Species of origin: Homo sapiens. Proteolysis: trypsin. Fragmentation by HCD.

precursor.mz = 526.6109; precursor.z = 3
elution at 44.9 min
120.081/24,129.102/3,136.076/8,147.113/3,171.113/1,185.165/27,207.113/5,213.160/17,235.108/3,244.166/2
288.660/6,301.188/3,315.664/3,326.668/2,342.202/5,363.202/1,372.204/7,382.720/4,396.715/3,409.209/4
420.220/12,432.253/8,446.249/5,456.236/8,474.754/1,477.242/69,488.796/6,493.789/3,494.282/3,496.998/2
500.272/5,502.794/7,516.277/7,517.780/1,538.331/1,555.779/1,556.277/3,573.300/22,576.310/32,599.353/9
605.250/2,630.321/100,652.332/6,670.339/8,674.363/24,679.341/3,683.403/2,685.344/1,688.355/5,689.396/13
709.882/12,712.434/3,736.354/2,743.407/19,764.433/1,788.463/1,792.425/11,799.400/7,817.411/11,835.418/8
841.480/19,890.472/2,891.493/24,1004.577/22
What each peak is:
147.113  y1
244.166  y2
301.188  y3
516.277  y6
573.300  y7
630.321  y8
315.664  y8 2+
743.407  y9
372.204  y9 2+
890.472  y10
213.160  b2
500.272  b5
688.355  b7
835.418  b8
129.102  y1-H2O
556.277  y7-NH3
363.202  y9-H2O 2+
670.339  b7-H2O
817.411  b8-H2O
185.165  a2
171.113  internal-LG
120.081  Imm-F
Best candidate: LVDTASTFLGGGSAGPK - 99%
Modifications: none; Protein: Cadherin EGF LAG seven-pass G-type receptor 1 (CELSR1, Q9NYQ6); Protein's organism: Homo sapiens; Observed mass: 1576.811 Da